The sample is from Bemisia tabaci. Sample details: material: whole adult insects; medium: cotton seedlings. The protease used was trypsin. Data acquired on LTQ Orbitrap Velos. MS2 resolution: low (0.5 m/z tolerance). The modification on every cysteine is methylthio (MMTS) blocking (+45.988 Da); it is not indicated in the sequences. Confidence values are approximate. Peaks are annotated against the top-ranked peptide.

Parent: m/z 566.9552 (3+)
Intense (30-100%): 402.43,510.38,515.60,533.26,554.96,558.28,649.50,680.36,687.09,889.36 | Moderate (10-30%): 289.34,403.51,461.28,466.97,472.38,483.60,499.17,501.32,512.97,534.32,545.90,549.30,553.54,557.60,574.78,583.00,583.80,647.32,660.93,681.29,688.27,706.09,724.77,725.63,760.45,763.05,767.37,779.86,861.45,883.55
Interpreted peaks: 402.43 -> y3 +INR, 533.26 -> y4 +M, 680.36 -> y5 +F, 767.37 -> y6 +S, 472.38 -> b4, 861.45 -> b7 +PYE, 466.97 -> b8²⁺ +A, 510.38 -> b9²⁺ +S, 583.80 -> b10²⁺ +F, 649.50 -> b11²⁺ +M, 706.09 -> b12²⁺ +I, 763.05 -> b13²⁺ +N, 501.32 -> b9-H2O²⁺, 574.78 -> b10-H2O²⁺, 403.51 -> y3 iso1, 534.32 -> y4 iso1, 681.29 -> y5 iso1
Putative peptide: KEITPYEASFMINR
Match probability: 99%
Share of listed intensity explained: 46%
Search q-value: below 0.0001
Residues whose order the peaks leave open: K1-T4, P5-E7